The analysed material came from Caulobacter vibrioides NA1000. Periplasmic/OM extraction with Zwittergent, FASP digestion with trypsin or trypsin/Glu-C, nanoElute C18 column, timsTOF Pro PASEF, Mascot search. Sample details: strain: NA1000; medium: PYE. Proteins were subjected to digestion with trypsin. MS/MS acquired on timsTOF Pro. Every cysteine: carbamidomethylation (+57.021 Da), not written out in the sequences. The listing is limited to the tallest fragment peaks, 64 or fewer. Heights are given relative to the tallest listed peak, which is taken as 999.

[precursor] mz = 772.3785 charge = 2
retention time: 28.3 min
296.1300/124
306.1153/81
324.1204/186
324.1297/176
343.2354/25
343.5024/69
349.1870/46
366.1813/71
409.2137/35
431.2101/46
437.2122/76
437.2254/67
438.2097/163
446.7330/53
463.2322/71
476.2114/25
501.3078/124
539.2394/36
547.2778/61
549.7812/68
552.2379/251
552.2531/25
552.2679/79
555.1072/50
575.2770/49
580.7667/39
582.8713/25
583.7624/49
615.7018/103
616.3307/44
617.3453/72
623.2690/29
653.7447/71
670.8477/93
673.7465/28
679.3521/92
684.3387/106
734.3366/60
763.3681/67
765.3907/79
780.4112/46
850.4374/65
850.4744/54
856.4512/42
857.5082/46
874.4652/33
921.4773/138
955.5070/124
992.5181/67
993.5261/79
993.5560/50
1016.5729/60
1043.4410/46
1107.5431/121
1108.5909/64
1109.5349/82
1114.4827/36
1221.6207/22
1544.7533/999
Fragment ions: 296.1300 a3 | 306.1153 b3-H2O | 324.1297 b3 | 437.2122 b4 | 501.3078 y5 | 552.2379 b5 | 616.3307 y6 | 623.2690 b6 | 679.3521 y13++ | 763.3681 precursor-H2O++ | 850.4374 y8 | 921.4773 y9 | 992.5181 y10 | 993.5261 y10 iso1 | 1043.4410 b10 | 1107.5431 y11 | 1114.4827 b11
Proposed peptide: DAHIDAAAYDAALAR
Match confidence: 0.99
Molecular formula: C66H102N20O23
Calculated mass: 1542.7427 Da
Precursor mass error: -0.1 ppm
Explained intensity: 31%
Bonds covered: 9 of 14
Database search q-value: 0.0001
Residues whose order the peaks leave open: D1-A2, A8-Y9, A12-R15